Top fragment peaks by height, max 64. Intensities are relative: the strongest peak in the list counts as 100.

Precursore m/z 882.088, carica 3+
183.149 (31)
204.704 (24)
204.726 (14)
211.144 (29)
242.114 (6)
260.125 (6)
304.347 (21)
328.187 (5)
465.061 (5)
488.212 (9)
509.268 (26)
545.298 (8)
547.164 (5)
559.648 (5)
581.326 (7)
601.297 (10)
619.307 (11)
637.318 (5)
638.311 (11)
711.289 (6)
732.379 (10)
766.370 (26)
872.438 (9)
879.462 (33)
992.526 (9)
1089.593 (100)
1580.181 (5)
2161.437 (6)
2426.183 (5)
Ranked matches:
* SATYTLISDNDDC[+57.0215]VPLLQEYQAK, 90%
Modified residues: carbamidomethylation on C13
Elemental formula: C114H178N28O42S
Explained intensity: 71%
Protein match: AGAP005791-PA (1276457, Q7Q6K6)
Protein positions: 153-175
Protein's organism: Anopheles gambiae
Residues whose order the peaks leave open: S1-T3, Y4-L6, I7-V14, Y20-K23
Peak annotations: y4 at 509.268, y5 at 638.311, y6 at 766.370, y7 at 879.462, y8 at 992.526, y9 at 1089.593, y9^2 at 545.298, b3 at 260.125, b6 at 637.318, b3-18 at 242.114, b6-18 at 619.307, b7-18 at 732.379, int(PL-28) at 183.149, int(PL) at 211.144, int(PLLQE) at 581.326

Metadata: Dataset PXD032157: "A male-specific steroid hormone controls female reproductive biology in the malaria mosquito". Species sampled: Anopheles gambiae str. PEST. Sample details: material: female atrium (lower reproductive tract); treatment: mated to unlabelled male; time: 24 hours post-mating; extract: pellet (insoluble fraction). Proteolysis was carried out with trypsin. Precursors were fragmented using HCD; instrument: Q Exactive HF.